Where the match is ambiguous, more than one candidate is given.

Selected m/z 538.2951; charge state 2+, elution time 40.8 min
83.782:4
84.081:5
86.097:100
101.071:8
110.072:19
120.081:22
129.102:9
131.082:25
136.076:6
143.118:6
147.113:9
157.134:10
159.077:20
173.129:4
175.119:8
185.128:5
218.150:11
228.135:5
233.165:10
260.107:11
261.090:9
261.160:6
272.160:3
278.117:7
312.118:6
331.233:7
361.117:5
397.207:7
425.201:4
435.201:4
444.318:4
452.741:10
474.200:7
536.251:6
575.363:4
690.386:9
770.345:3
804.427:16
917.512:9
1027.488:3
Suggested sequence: SALNDMLIAK, probability 99%
PTMs: none
Mass error: +1.2 ppm
Intensity explained: 58%
Bonds covered: 8 of 9
Residues the ladder does not order: S1-A2
Fragment ions:
* 84.081 = imm(K-NH3)
* 86.097 = imm(L/I)
* 129.102 = y(1)-H2O
* 131.082 = a(2)
* 147.113 = y(1)
* 159.077 = b(2)
* 218.150 = y(2)
* 228.135 = int LN
* 272.160 = b(3)
* 331.233 = y(3)
* 361.117 = int NDM
* 444.318 = y(4)
* 474.200 = int LNDM
* 575.363 = y(5)
* 690.386 = y(6)
* 804.427 = y(7)
* 917.512 = y(8)
Apparently also in the isolation window: IAGASEKDIVHSGLSFTMER [z=4] - y(1) 175.119, b(2) 185.128, y(3) 435.201, y(4) 536.251, y(6) 770.345, y(9) 1027.488

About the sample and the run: Organism(s): Psylliodes chrysocephalus. Experimental condition: material: whole body, adult females (pool of 4). The proteins underwent trypsin digestion. Spectra from Q Exactive, fragmentation method HCD.